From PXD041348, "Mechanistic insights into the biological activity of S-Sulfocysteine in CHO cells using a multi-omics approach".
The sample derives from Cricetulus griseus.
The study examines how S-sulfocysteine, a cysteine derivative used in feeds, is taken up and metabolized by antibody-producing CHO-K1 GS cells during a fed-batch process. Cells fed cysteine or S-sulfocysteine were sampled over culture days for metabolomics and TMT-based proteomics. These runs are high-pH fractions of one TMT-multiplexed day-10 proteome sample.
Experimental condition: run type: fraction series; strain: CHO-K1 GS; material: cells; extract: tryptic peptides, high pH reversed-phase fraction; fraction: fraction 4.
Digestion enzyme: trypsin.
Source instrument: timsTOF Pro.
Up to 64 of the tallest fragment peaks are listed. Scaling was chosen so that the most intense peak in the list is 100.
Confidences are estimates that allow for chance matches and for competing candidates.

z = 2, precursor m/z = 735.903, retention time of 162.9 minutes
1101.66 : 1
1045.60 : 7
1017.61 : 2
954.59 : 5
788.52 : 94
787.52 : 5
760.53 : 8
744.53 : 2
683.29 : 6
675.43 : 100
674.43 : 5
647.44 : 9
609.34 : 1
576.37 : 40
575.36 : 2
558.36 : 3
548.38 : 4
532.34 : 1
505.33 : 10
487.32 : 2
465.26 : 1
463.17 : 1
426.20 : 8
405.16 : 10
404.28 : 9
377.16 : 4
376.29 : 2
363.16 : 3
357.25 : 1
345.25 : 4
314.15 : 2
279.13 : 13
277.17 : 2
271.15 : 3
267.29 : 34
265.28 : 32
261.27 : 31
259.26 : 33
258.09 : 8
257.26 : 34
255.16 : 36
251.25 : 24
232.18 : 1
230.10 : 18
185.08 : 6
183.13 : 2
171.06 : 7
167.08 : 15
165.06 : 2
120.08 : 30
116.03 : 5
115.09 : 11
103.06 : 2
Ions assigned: 120.08: immonium F, 258.09: int(PC[Carbamidomethyl]), 279.13: y(2), 376.29: a(1), 404.28: b(1), 405.16: int(PC[Carbamidomethyl]F), 426.20: y(3), 487.32: b(2)-H2O, 505.33: b(2), 548.38: a(3), 558.36: b(3)-H2O, 576.37: b(3), 647.44: a(4), 675.43: b(4), 683.29: y(5), 760.53: a(5), 788.52: b(5), 1017.61: a(7), 1045.60: b(7)
Likeliest peptide: [TMTpro]-VTAVIPC[Carbamidomethyl]FPY, probability 99%
Mods: a TMTpro tag on the N-terminus and carbamidomethylation on C7
Intensity explained: 52%
Measured neutral mass: 1469.791 Da
Termini: one end was not made by the enzyme
Stretches of unproven order: P6-C7, P9-Y10